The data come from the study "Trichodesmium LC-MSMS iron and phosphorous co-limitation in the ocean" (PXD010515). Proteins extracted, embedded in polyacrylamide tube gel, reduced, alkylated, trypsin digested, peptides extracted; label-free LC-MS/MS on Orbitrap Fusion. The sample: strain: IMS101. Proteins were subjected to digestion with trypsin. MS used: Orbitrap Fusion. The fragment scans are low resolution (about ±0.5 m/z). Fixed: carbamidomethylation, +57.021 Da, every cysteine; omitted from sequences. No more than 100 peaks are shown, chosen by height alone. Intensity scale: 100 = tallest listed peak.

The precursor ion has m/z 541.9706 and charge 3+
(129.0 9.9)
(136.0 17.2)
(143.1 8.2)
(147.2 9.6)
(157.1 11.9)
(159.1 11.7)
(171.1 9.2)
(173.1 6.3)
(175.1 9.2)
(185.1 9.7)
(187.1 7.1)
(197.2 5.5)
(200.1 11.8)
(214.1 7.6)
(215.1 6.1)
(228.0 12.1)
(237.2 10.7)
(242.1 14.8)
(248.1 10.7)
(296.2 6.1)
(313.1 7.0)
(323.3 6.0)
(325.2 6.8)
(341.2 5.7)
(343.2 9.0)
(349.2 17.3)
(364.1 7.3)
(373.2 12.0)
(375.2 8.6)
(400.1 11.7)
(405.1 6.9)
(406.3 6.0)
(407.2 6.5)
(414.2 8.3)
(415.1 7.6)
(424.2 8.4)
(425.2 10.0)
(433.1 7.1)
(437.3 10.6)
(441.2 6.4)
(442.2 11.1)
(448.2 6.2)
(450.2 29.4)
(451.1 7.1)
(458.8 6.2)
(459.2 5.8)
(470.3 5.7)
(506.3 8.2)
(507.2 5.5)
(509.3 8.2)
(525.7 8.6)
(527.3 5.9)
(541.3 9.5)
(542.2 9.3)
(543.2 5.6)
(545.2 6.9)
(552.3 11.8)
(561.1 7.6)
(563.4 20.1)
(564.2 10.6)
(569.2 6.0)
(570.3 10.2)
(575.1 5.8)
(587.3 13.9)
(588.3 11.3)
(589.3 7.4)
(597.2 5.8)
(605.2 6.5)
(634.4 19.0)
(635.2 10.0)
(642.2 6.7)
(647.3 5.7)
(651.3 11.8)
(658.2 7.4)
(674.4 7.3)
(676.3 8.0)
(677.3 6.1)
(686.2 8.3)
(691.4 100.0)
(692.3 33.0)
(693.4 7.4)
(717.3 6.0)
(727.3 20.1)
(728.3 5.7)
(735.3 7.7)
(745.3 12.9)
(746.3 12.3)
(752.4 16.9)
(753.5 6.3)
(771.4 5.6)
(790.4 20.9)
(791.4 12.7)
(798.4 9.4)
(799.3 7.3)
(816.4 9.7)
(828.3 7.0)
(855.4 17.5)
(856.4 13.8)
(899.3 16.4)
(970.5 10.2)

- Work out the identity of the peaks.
  immonium Y = 136.0, y_1 = 147.2, y_3 2+ = 175.1, a_2 = 214.1, b_2 = 242.1, y_2 = 248.1, b_3 = 341.2, y_3 = 349.2, a_4 = 414.2, b_4-NH3 = 425.2, b_4 = 442.2, y_4 = 450.2, y_4 isotope = 451.1, y_5-H2O = 545.2, y_5 = 563.4, b_5-H2O = 587.3, b_5 = 605.2, y_6 = 634.4, y_6 isotope = 635.2, y_7-NH3 = 674.4, b_6 = 676.3, y_7 = 691.4, y_7 isotope = 692.3, b_7-H2O = 745.3, y_8 = 790.4, y_8 isotope = 791.4, b_8-H2O = 816.4

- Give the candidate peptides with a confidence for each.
  QIVTYASAVGAITTTK
Confidence: 0.99

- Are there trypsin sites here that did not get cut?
  Zero missed sites.

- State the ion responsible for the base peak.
  At m/z 691.4: y_7, corresponding to the last 7 residues (GAITTTK), charge 1+.